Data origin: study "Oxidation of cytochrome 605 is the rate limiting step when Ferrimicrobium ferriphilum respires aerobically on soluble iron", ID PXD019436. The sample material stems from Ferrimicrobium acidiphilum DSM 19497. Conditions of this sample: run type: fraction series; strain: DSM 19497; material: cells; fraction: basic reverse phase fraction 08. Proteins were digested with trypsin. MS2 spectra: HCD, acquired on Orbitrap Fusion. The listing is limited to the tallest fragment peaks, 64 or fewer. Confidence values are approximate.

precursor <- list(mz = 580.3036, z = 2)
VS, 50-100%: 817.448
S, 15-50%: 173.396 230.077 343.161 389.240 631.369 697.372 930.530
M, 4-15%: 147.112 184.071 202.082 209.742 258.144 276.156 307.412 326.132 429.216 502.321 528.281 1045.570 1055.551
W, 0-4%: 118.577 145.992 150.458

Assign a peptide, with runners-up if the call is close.
NDLWEIIEK
Confidence in the match: 99%
Close rivals: none

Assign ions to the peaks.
[(817.448, "y6"), (930.530, "y7"), (230.077, "b2"), (343.161, "b3"), (631.369, "y5"), (389.240, "y3"), (202.082, "a2"), (502.321, "y4"), (1045.570, "y8"), (276.156, "y2"), (258.144, "y2-H2O"), (429.216, "LWE internal"), (326.132, "b3-NH3"), (147.112, "y1")]